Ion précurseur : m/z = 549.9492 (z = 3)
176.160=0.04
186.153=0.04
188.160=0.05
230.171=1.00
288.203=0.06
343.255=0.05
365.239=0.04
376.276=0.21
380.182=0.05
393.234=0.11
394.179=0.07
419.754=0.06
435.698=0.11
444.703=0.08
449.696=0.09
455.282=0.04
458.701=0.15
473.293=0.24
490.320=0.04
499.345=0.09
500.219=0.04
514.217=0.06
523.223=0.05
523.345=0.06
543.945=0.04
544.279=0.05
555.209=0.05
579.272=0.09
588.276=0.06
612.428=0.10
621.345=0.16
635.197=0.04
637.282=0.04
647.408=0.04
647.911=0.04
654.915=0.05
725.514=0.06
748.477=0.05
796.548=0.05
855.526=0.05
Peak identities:
376.276	y1
490.320	y2
393.234	b1
473.293	y2-NH3
365.239	a1
543.945	precursor-H2O+++
544.279	precursor-NH3+++
230.171	cleaved tag
Interpretation: [TMT6plex]-YIDQEELNK[TMT6plex] and a calcium ion in place of two protons (+37.947 Da), position not fixed by the fragments (prob. 40%)
Precursor neutral mass: 1646.826 Da

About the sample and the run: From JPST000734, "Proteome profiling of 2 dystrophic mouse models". The biological source of the sample is Mus musculus. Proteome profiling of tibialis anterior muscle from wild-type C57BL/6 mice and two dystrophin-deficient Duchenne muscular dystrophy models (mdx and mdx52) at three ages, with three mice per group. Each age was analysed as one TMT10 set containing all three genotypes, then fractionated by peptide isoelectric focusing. Conditions of this sample: strain: C57BL/6 background; material: tibialis anterior muscle; health: mixed: healthy and Duchenne muscular dystrophy models; multiplexed genotypes: wild type, mdx, mdx52 (3 mice each); fraction: IEF fraction 27. Enzyme used for proteolysis: trypsin. MS instrument: Q Exactive | fragmentation: HCD.